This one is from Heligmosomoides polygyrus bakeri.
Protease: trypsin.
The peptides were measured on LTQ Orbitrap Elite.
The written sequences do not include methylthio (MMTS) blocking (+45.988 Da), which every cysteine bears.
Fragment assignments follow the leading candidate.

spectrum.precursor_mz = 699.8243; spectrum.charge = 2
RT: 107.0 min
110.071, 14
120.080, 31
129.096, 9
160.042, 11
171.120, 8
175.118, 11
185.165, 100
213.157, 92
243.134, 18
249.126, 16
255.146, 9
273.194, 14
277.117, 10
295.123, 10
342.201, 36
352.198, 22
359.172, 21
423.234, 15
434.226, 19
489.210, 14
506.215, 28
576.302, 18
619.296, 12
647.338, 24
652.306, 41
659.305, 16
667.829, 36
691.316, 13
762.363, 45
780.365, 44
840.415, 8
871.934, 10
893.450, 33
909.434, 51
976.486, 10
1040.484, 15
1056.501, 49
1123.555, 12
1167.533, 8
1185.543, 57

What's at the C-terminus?
That is arginine (R).

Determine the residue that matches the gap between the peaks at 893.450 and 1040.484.
The residue matching the gap of 147.034 is methionine (M) with oxidation, residue mass 147.035.

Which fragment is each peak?
- imm F, 120.080
- y1, 175.118
- b3, 359.172
- y3, 423.234
- b5, 619.296
- y6, 652.306
- precursor-CH4SO^2, 667.829
- precursor-NH3^2, 691.316
- y7-H2O, 762.363
- y7, 780.365
- y8, 893.450
- y9-CH4SO, 976.486
- y9, 1040.484
- y10-CH4SO, 1123.555

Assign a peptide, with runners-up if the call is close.
PNFM[Oxidation]IQGGDFTR
Estimated confidence: very high, 99%

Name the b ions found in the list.
b3 and b5.

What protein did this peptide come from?
Peptidyl-prolyl cis-trans isomerase (A0A183FEJ2), residues 96 to 107; number of other genes with the same peptide: 2.